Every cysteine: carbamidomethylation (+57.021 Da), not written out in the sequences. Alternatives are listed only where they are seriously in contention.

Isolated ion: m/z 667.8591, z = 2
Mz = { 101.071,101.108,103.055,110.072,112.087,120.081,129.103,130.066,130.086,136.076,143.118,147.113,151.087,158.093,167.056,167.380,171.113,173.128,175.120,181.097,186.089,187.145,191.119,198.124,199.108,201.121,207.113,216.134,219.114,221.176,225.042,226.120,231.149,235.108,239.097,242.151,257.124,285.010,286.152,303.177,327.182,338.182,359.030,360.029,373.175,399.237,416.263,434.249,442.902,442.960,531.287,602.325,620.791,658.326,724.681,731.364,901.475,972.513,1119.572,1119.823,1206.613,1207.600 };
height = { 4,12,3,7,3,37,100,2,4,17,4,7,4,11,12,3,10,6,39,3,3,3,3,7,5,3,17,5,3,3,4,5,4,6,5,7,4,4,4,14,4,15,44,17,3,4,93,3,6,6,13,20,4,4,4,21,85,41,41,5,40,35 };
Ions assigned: [(175.120, "y1+"), (303.177, "y3+"), (416.263, "y4+"), (531.287, "y5+"), (602.325, "y6+"), (731.364, "y7+"), (901.475, "y9+"), (972.513, "y10+"), (1119.572, "y11+"), (1206.613, "y12+"), (216.134, "b2+"), (158.093, "y1-NH3+"), (286.152, "y3-NH3+"), (399.237, "y4-NH3+"), (198.124, "b2-H2O+"), (199.108, "b2-NH3+"), (101.108, "a1+"), (143.118, "int GL-CO"), (171.113, "int GL"), (191.119, "int FA-CO"), (207.113, "int SF-CO"), (219.114, "int FA"), (235.108, "int SF"), (242.151, "int AGL"), (112.087, "immonium R-NH3"), (120.081, "immonium F")]
Best hit: KSFAGLEADIGAR
Match probability: 0.99
Runners-up: none
Molecular formula: C58H95N17O19
Calculated mass: 1333.6990 Da
Precursor error: +3.5 ppm
Explained intensity: 60%
Backbone bonds with an ion: 10 of 12
Precursor neutral mass: 1333.704 Da

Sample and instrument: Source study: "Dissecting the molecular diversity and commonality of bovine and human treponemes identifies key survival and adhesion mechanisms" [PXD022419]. Experimental condition: material: cell pellet. The enzyme used for digestion was trypsin. The instrument was Q Exactive.